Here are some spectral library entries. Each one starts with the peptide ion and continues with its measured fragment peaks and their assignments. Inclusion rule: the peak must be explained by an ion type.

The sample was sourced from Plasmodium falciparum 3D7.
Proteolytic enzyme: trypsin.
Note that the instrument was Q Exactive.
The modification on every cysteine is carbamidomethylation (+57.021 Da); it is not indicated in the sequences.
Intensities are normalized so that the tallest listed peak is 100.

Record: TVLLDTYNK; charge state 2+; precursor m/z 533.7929
136.076 3 imm Y
147.113 3 y1
173.128 100 a2
199.181 9 int LL-CO
201.124 43 b2
217.081 2 int DT
227.175 4 int LL
244.129 3 y2-NH3
261.156 14 y2
312.156 2 int LDT-H2O
314.207 9 b3
330.165 3 int LDT
362.134 3 int DTY-H2O
379.159 2 int TYN
380.146 3 int DTY
424.220 9 y3
443.251 3 int LLDT
525.267 21 y4
622.287 3 y5-H2O
640.294 32 y5
753.377 33 y6
848.453 3 y7-H2O
849.441 4 y7-NH3
866.462 87 y7
Confidence: 0.99

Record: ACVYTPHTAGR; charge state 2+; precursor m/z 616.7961
204.079 10 a2
232.076 44 b2
235.119 4 int PH
265.118 4 int YT
303.175 4 y3
310.669 7 y6-H2O 2+
319.672 7 y6 2+
331.145 28 b3
404.227 5 y4
638.337 100 y6
739.386 15 y7
902.451 67 y8
1001.516 40 y9
Confidence: 0.99

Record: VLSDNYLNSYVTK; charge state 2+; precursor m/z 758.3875
130.086 3 y1-NH3
136.076 18 imm Y
147.113 7 y1
185.165 100 a2
202.082 3 int NS
213.160 49 b2
230.077 3 int DN
248.160 29 y2
300.191 3 b3
317.109 6 int SDN
347.228 7 y3
365.145 5 int NSY
480.174 5 int SDNY
510.292 9 y4
512.233 5 b5-NH3
597.326 22 y5
643.795 5 y11-NH3 2+
711.366 47 y6
824.450 79 y7
987.507 26 y8
1101.563 15 y9
1216.577 11 y10
1416.700 7 y12
Confidence: 0.99